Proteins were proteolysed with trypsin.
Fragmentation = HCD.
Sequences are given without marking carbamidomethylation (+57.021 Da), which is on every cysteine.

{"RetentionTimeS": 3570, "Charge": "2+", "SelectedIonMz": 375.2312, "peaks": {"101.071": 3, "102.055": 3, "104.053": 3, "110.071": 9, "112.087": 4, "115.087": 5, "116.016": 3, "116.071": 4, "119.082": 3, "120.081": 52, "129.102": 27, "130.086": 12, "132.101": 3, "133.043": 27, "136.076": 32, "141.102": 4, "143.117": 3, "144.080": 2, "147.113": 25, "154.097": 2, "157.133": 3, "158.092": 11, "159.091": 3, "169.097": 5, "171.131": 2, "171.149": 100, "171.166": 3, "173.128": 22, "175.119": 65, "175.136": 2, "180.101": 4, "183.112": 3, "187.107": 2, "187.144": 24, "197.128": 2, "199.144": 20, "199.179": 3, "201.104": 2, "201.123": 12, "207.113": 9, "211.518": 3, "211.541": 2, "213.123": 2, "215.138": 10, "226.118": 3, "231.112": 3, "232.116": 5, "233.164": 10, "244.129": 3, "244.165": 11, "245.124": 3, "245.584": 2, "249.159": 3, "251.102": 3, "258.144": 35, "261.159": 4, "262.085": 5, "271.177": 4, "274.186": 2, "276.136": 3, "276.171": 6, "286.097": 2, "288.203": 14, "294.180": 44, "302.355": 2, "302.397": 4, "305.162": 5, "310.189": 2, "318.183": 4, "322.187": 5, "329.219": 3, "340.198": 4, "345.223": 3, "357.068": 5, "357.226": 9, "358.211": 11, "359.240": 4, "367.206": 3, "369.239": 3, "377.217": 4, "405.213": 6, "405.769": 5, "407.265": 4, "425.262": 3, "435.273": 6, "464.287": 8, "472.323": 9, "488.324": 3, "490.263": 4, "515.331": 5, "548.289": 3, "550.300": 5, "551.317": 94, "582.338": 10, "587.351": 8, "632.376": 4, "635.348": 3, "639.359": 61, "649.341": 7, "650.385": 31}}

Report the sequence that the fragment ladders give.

Precursor at m/z 375.2312 and 2+, hence neutral mass 748.448 Da.

y series, read from the C-terminus, starting from water plus a proton (19.018):
y1 147.113: +128.095 = K
y2 294.180: +147.067 = F
y3 407.265: +113.085 = L/I
y4 464.287: +57.022 = G
y5 551.317: +87.030 = S
y6 650.385: +99.068 = V
MH+ exceeds the last y ion by 99.07, corresponding to V

The matching peptide is VVSGLFK; 748.448 Da is its calculated mass. Caveat: nothing in these steps tells L from I.

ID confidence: 99%
Interpreted peaks: a2 = 171.149, y5 = 551.317, immonium F = 120.081, y2 = 294.180, internal-SGL = 258.144, y6 = 650.385, y1-18 = 129.102, y1 = 147.113, b2 = 199.144, y1-17 = 130.086, y4 = 464.287, y2-18 = 276.171, internal-SGLF = 405.213, y6-18 = 632.376, y3 = 407.265, internal-GLF = 318.183, internal-VSG-18 = 226.118, internal-VSG = 244.129